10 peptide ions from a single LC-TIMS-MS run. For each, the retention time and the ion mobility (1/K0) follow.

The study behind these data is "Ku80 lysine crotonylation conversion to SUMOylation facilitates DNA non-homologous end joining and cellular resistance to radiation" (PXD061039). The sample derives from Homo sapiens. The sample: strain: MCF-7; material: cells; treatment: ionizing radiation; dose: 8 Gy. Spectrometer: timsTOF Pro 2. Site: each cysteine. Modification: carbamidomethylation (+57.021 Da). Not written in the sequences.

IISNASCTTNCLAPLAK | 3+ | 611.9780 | 33.6 min | 0.892
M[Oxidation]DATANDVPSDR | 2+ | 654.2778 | 13.1 min | 0.924
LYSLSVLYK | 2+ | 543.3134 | 43.9 min | 0.886
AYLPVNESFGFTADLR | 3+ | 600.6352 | 52.9 min | 0.926
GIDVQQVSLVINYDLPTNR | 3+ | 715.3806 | 54.0 min | 0.980
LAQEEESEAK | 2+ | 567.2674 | 10.8 min | 0.885
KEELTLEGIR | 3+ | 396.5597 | 29.0 min | 0.739
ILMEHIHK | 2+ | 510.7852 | 15.8 min | 0.878
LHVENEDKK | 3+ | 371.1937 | 9.6 min | 0.712
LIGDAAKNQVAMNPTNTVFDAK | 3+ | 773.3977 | 36.8 min | 0.956